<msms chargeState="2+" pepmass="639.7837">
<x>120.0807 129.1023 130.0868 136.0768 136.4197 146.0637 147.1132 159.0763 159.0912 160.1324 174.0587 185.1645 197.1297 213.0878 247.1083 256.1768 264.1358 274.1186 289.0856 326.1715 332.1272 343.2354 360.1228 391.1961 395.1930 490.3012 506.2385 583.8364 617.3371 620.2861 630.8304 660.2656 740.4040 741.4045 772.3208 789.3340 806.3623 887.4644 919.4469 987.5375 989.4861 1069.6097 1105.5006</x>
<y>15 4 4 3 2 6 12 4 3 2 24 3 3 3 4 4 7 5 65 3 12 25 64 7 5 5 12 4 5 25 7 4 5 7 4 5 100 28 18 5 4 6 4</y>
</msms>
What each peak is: y1 +K (147.11); y4 +NNM (506.24); y5 +N (620.29); y6 +W (806.36); y7 +I (919.45); y9 +DA (1105.50); b1 +(ac)-M (174.06); b2 +D (289.09); b3 +A (360.12); y1-H2O (129.10); y1-NH3 (130.09); y6-NH3 (789.33); a1 (146.06); a3 (332.13); immonium W (159.09)
Interpretation: (ac)-MDAIWNNNMK (confidence 99%)
Elemental formula: C54H83N15O17S2 | Calculated monoisotopic mass: 1277.5533 Da | Error: -0.3 ppm | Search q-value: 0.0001 | From protein: Uncharacterized protein YJR142W (LOC113495476, A0A7E5VPF4) | Position in protein: 1-10 | Species: Trichoplusia ni | Precursor neutral mass: 1277.553 Da | Residues the ladder does not order: N7-M9

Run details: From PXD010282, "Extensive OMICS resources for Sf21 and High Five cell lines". Species listed for the study: Spodoptera frugiperda and Trichoplusia ni. Experimental condition: strain: High Five; material: cells; extract: tryptic peptides, high pH reversed-phase prefractionated; method: MaxQuant Andromeda peak list, HCD FTMS. Digestion: trypsin. Fragment m/z values are singly charged equivalents where a charge could be assigned, and as recorded otherwise.